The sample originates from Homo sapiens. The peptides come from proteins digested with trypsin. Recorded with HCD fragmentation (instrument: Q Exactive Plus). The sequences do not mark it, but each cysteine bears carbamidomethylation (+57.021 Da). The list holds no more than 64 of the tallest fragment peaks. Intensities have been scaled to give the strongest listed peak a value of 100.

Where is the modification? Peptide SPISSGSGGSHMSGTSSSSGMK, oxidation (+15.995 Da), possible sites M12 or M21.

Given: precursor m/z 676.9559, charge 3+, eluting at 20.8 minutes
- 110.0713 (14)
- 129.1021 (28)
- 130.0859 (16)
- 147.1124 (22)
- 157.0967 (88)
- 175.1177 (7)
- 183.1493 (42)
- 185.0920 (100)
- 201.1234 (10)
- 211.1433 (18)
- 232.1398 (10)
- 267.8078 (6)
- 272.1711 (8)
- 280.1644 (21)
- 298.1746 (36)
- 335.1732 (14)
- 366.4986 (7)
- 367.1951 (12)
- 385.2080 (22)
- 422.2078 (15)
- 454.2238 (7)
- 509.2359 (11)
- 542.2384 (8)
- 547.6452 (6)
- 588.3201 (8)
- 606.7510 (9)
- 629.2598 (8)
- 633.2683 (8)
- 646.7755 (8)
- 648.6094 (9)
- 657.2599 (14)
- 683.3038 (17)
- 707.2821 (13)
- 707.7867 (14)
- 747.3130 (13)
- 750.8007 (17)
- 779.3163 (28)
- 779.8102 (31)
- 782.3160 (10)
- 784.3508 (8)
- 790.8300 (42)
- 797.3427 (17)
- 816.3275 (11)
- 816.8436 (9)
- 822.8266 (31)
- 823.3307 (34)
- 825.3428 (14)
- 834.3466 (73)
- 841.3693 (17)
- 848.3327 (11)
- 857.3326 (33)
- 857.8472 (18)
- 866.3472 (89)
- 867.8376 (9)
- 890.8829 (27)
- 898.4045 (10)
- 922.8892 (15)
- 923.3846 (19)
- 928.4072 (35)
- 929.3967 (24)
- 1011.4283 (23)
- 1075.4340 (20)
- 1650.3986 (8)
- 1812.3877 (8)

Assigned site M12: SPISSGSGGSHM(ox)SGTSSSSGMK. What is seen for y(7) at 683.3038, y(9) at 841.3693 and y(10) at 928.4072 fits M12 and does not fit M21.

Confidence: secure
Assigned peaks:
b(2) 185.0920
y(19)++ 866.3472
a(2) 157.0967
y(19)-CH4SO++ 834.3466
y(18)-CH4SO++ 790.8300
int. PI-CO 183.1493
b(3) 298.1746
y(10) 928.4072
y(18)++ isotope 823.3307
y(19)-H2O++ 857.3326
y(18)++ 822.8266
y(1)-H2O 129.1021
y(17)++ 779.3163
y(1) 147.1124
b(4) 385.2080
b(3)-H2O 280.1644
y(11) 1075.4340
y(20)++ isotope 923.3846
y(19)-NH3++ 857.8472
int. PI 211.1433
y(7) 683.3038
y(16)++ 750.8007
y(9) 841.3693
y(1)-NH3 130.0859
y(20)++ 922.8892
y(4) 422.2078
immonium H 110.0713
y(15)++ isotope 707.7867
y(3) 335.1732
y(15)++ 707.2821
y(17)-CH4SO++ 747.3130
b(4)-H2O 367.1951
y(5) 509.2359
int. IS 201.1234
y(12)++ 606.7510
y(8) 784.3508
b(5)-H2O 454.2238